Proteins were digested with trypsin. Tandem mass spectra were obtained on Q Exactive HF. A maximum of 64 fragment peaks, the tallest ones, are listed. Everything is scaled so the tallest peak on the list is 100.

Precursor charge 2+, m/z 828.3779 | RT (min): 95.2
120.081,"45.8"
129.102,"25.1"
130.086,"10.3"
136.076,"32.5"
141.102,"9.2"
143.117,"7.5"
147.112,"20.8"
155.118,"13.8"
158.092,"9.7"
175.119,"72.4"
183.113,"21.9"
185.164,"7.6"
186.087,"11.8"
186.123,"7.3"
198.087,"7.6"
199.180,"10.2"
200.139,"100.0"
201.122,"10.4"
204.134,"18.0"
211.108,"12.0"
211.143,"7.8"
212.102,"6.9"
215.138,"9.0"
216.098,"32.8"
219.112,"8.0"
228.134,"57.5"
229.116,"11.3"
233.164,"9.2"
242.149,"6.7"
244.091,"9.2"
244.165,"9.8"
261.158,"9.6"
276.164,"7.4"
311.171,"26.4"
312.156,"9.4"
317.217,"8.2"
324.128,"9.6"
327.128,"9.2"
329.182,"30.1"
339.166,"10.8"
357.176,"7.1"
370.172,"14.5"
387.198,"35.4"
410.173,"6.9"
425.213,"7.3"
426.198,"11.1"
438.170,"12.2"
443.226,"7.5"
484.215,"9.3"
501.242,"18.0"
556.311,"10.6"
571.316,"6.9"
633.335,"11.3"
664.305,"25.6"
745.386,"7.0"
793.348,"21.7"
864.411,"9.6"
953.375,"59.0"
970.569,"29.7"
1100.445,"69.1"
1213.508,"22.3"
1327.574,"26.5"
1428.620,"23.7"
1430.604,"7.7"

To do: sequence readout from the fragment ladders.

Precursor (2+) at m/z 828.3779: neutral mass 1654.741 Da.

y series, C-terminal residue first, counted from water plus a proton (19.018):
y1 175.119: +156.101 = R
y3 387.198: +212.079 = possibly D + P
y4 501.242: +114.044 = N
y5 664.305: +163.063 = Y
y6 793.348: +129.043 = E
y7 953.375: +160.027 = C(+57.02)
y8 1100.445: +147.070 = F
y10 1327.574: +227.129 = possibly A + R, or L/I + N, or Q + V
y11 1428.620: +101.046 = T
The last y ion falls 227.13 short of MH+, which corresponds to possibly A + R, or L/I + N, or Q + V

Stepping through the b ions from the N-terminus, beginning from a proton (1.007):
b2 228.134: +227.127 = possibly A + R, or L/I + N, or Q + V
b3 329.182: +101.048 = T
b4 443.226: +114.044 = N
b5 556.311: +113.085 = L/I

Result: [gap 227.127]TNLFC[+57.0215]EYN[gap 212.079]R, incomplete where a mass is shown. Each L may be isoleucine.

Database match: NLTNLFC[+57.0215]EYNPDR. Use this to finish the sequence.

Gap 227.127 -> NL (227.127)
Gap 212.079 -> PD (212.080)
Whole peptide: calculated 1654.741 Da, measured 1654.741.

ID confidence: firm
Ion assignments:
120.081: F immonium
136.076: Y immonium
158.092: y1-NH3
175.119: y1
198.087: int. TN-H2O
200.139: a2
211.108: b2-NH3
212.102: int. NP
215.138: int. LT
216.098: int. TN
228.134: b2
233.164: int. LF-CO
261.158: int. LF
311.171: b3-H2O
312.156: b3-NH3
327.128: int. NPD
329.182: b3
370.172: y3-NH3
387.198: y3
425.213: b4-H2O
426.198: b4-NH3
443.226: b4
484.215: y4-NH3
501.242: y4
556.311: b5
664.305: y5
793.348: y6
953.375: y7
1100.445: y8
1327.574: y10
1428.620: y11